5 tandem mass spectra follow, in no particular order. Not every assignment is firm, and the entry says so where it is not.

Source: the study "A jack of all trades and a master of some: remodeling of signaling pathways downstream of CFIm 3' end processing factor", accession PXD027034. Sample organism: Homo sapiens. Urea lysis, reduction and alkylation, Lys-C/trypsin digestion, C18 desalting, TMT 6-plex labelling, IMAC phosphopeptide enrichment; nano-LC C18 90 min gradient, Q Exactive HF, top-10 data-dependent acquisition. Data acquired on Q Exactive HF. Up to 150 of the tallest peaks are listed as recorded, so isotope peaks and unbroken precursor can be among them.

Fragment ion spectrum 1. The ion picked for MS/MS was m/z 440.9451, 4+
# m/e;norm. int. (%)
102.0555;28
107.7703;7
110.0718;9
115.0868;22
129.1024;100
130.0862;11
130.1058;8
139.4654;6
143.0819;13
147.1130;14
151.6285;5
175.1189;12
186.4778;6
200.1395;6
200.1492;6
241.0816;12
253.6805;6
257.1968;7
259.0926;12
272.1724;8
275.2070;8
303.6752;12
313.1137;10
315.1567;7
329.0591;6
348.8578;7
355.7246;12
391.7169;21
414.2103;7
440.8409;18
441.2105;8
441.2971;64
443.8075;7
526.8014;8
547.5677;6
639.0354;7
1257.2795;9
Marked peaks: -
Leading candidate: no confident match

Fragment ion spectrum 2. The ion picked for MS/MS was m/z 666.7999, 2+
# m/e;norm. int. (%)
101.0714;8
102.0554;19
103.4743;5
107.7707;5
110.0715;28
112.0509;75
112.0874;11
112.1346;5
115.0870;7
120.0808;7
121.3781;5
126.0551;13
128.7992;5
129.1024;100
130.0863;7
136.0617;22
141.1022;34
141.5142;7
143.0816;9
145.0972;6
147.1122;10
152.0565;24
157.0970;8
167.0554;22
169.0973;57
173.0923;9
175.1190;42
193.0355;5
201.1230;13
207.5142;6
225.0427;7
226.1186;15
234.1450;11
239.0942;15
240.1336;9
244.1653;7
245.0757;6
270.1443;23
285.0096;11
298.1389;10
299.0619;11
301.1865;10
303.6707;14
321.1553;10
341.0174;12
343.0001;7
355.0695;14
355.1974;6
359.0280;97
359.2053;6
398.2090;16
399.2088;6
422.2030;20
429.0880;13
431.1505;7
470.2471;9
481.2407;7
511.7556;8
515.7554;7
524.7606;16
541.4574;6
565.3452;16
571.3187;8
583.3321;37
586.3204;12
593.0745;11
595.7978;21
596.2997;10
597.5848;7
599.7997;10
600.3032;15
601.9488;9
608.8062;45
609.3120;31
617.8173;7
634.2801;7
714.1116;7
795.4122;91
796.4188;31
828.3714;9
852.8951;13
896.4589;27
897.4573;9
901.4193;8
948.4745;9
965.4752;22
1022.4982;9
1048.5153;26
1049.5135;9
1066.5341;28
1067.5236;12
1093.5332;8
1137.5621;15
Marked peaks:
* 110.0715 = imm. H
* 112.0874 = imm. R-NH3
* 141.1022 = a2
* 169.0973 = b2
* 175.1190 = y1
* 270.1443 = b3
* 398.2090 = y7^2
* 470.2471 = y4
* 583.3321 = y5
* 617.8173 = parent-H3PO4^2
* 795.4122 = y7
* 796.4188 = y7 13C
* 896.4589 = y8
* 897.4573 = y8 13C
* 965.4752 = y9-H3PO4
* 1066.5341 = y10-H3PO4
* 1067.5236 = y10-H3PO4 13C
* 1137.5621 = y11-H3PO4
Leading candidate: PATS[+79.9663]TPDLASHR
Confidence: 85%
Other possibilities: PATST[+79.9663]PDLASHR (confidence 10%)
The peaks do not settle the modification site.
Residues the ladder does not order: P1-A2, P6-D7, A9-H11

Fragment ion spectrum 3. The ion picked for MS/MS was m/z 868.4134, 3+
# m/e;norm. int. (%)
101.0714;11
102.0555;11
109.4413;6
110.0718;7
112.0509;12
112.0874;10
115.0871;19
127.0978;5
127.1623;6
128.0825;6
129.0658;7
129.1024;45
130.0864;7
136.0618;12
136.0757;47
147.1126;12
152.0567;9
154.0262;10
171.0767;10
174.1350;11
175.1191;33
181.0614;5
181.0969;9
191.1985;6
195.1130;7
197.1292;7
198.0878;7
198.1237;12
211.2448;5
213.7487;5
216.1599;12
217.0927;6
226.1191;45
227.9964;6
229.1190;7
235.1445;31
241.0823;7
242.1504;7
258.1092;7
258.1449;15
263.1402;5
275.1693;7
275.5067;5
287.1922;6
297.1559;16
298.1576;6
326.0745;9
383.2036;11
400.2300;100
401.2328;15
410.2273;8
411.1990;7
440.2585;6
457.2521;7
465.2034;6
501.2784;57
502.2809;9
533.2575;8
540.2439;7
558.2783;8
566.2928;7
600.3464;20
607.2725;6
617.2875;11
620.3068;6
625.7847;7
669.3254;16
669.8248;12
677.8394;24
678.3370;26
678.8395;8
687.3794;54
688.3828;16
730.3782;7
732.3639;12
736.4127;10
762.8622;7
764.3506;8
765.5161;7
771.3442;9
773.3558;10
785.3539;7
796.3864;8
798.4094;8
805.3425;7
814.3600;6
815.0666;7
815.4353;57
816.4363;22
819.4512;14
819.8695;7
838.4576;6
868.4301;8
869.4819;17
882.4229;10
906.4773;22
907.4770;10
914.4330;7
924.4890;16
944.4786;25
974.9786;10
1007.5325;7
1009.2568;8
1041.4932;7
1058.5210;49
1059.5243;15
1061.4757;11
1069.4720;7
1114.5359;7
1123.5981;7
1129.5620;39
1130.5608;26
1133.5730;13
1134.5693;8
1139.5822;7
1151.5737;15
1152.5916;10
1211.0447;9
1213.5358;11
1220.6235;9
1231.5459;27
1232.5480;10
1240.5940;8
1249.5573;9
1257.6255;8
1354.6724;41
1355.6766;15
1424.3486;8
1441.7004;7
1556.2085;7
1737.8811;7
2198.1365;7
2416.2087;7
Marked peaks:
* 101.0714 = imm. Q
* 102.0555 = imm. E
* 112.0874 = imm. R-NH3
* 175.1191 = y1
* 195.1130 = int PP
* 198.1237 = int PQ-CO
* 226.1191 = int PQ
* 258.1092 = int EQ
* 258.1449 = int GSI
* 297.1559 = int PQA
* 298.1576 = int PQA 13C
* 326.0745 = b3
* 383.2036 = y3-NH3
* 400.2300 = y3
* 401.2328 = y3 13C
* 411.1990 = int PQAN
* 501.2784 = y4
* 502.2809 = y4 13C
* 540.2439 = int PQANE
* 600.3464 = y5
* 620.3068 = y11-H2O^2
* 669.3254 = y12-NH3^2
* 669.8248 = y12-NH3^2 13C
* 677.8394 = y12^2
* 678.3370 = y12^2 13C
* 678.8395 = y12^2 13C2
* 687.3794 = y6
* 688.3828 = y6 13C
* 764.3506 = b15-H2O^2
* 773.3558 = b15^2
* 798.4094 = y7-NH3
* 815.4353 = y7
* 816.4363 = y7 13C
* 944.4786 = y8
* 1041.4932 = y9-NH3
* 1058.5210 = y9
* 1059.5243 = y9 13C
* 1061.4757 = b10
* 1129.5620 = y10
* 1130.5608 = y10 13C
* 1139.5822 = y21^2
* 1151.5737 = b12-H3PO4
* 1152.5916 = b12-H3PO4 13C
* 1231.5459 = b12-H2O
* 1232.5480 = b12-H2O 13C
* 1240.5940 = y11-NH3
* 1249.5573 = b12
* 1257.6255 = y11
* 1354.6724 = y12
* 1355.6766 = y12 13C
* 1441.7004 = y13
Leading candidate: SGT[+79.9663]PPRQGSITSPQANEQSVTPQR
Confidence: 70%
Other possibilities: S[+79.9663]GTPPRQGSITSPQANEQSVTPQR (confidence 25%)
The peaks do not settle the modification site.

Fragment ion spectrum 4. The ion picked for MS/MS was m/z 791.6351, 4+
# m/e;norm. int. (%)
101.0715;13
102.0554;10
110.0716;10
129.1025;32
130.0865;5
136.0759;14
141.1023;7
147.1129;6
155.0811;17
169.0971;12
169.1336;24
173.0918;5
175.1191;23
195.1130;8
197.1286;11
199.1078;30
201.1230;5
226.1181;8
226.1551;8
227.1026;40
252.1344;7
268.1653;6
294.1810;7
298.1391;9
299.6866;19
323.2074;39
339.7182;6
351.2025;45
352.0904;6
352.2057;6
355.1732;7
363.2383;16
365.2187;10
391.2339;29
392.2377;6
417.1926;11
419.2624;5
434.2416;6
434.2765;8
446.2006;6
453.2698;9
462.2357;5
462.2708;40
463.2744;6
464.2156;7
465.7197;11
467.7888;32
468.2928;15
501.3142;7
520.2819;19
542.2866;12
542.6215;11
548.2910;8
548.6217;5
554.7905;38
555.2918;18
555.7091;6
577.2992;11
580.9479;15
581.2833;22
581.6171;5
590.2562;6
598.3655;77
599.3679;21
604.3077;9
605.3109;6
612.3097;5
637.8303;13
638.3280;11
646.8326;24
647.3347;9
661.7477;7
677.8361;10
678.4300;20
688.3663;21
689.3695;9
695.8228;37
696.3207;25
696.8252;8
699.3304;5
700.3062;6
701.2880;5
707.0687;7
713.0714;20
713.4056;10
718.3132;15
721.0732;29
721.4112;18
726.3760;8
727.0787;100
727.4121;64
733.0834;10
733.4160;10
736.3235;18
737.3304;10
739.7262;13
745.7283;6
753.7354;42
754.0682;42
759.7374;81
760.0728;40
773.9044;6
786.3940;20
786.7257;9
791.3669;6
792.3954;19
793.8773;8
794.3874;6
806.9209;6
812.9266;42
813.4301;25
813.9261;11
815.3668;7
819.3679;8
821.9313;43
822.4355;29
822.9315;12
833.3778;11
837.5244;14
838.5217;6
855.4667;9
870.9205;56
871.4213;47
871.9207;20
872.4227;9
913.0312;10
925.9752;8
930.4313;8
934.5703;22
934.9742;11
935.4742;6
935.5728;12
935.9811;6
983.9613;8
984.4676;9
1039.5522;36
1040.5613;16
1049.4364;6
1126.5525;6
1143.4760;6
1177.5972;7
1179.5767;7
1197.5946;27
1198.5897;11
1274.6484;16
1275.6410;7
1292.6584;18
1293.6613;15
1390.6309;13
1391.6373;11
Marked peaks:
* 101.0715 = imm. Q
* 102.0554 = imm. E
* 136.0759 = imm. Y
* 175.1191 = y1
* 252.1344 = int PGP
* 268.1653 = int PVA
* 294.1810 = int PPV
* 298.1391 = int APE
* 299.6866 = y5^2
* 351.2025 = int PGPV
* 352.0904 = int PSS[+79.9663]
* 352.2057 = int PGPV 13C
* 365.2187 = int PPVA
* 391.2339 = int PPPV
* 392.2377 = int PPPV 13C
* 446.2006 = b5-H2O
* 462.2708 = int PPPVA
* 463.2744 = int PPPVA 13C
* 464.2156 = b5
* 501.3142 = y4
* 520.2819 = y9^2
* 554.7905 = y10-H3PO4^2
* 555.2918 = y10-H3PO4^2 13C
* 577.2992 = int PEPGPV
* 580.9479 = y16^3
* 581.2833 = y16^3 13C
* 581.6171 = y16^3 13C2
* 590.2562 = b7-H2O
* 598.3655 = y5
* 599.3679 = y5 13C
* 646.8326 = y12-H3PO4^2
* 647.3347 = y12-H3PO4^2 13C
* 695.8228 = y12^2
* 696.3207 = y12^2 13C
* 696.8252 = y12^2 13C2
* 718.3132 = b8-H2O
* 736.3235 = b8
* 737.3304 = b8 13C
* 793.8773 = y14^2
* 794.3874 = y14^2 13C
* 815.3668 = b9-H2O
* 821.9313 = y16-H3PO4^2
* 822.4355 = y16-H3PO4^2 13C
* 822.9315 = y16-H3PO4^2 13C2
* 833.3778 = b9
* 855.4667 = y7
* 870.9205 = y16^2
* 871.4213 = y16^2 13C
* 871.9207 = y16^2 13C2
* 872.4227 = y16^2 13C3
* 930.4313 = b10
* 934.9742 = y18-H3PO4^2
* 935.4742 = y18-H3PO4^2 13C
* 935.9811 = y18-H3PO4^2 13C2
* 983.9613 = y18^2
* 984.4676 = y18^2 13C
* 1039.5522 = y9
* 1040.5613 = y9 13C
* 1126.5525 = b12
* 1179.5767 = b13-H2O
* 1197.5946 = b13
* 1198.5897 = b13 13C
* 1292.6584 = y12-H3PO4
* 1293.6613 = y12-H3PO4 13C
* 1390.6309 = y12
* 1391.6373 = y12 13C
Leading candidate: YGGSVGSQPPPVAPEPGPVPSS[+79.9663]PSQEPPTKR
Confidence: 95%
Residues the ladder does not order: Y1-V5, G6-Q8, P11-V12, P14-E15, P16-G17, P18-V19, P20-S22, P23-S24, Q25-E26, P28-K30

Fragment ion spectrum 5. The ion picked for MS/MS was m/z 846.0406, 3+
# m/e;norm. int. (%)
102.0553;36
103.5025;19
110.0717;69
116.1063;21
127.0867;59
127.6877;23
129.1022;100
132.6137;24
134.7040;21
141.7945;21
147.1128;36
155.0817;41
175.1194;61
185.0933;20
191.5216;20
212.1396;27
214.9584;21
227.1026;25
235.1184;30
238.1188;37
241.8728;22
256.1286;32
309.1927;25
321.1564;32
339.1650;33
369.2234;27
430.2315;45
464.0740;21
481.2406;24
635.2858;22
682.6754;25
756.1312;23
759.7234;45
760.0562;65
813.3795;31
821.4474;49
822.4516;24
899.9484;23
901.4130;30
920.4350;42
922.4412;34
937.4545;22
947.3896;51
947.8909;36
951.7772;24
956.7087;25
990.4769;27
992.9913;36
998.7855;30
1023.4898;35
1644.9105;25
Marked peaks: -
Leading candidate: no peptide assigned